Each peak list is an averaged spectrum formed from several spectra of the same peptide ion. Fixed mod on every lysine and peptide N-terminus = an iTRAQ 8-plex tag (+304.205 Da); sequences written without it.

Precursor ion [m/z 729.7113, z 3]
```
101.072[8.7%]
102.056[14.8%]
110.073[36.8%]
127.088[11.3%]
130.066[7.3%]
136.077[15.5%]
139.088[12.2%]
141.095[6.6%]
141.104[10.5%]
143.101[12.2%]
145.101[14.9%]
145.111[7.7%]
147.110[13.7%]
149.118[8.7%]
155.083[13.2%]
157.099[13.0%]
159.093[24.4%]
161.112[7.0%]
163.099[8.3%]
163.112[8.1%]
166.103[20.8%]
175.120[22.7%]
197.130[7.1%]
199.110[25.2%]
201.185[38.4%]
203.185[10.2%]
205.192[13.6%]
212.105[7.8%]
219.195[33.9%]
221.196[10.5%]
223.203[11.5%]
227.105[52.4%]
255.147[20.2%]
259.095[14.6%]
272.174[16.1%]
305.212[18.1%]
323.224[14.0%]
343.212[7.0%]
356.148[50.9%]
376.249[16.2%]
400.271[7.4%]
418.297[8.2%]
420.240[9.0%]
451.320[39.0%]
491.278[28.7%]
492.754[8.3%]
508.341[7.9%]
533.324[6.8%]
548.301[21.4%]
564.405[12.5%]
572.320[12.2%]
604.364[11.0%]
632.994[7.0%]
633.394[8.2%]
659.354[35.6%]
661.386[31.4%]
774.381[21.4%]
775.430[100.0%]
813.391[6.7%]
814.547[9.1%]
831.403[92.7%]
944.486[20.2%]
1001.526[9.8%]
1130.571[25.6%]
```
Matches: {"ADGINPEELLGDSSAAAPR": "very strong"}
Formula: C85[13C]7H151N26[15N]O34
Theoretical neutral mass: 2186.1122 Da
Cleavages seen: 15 of 18
Labelled peaks:
imm. E: 102.056
y1: 175.120
int. PE-CO: 199.110
int. NP: 212.105
int. PE: 227.105
y2-NH3: 255.147
int. EE: 259.095
y2: 272.174
whole tag: 305.212
y3: 343.212
int. PEE: 356.148
b1: 376.249
b2: 491.278
b3: 548.301
y6: 572.320
a4: 633.394
y7: 659.354
b4: 661.386
y8: 774.381
b5: 775.430
y9-H2O: 813.391
y9: 831.403
y10: 944.486
b7: 1001.526
b8: 1130.571

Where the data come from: Sampled organism(s): Escherichia coli. The peptide ions were fragmented by HCD.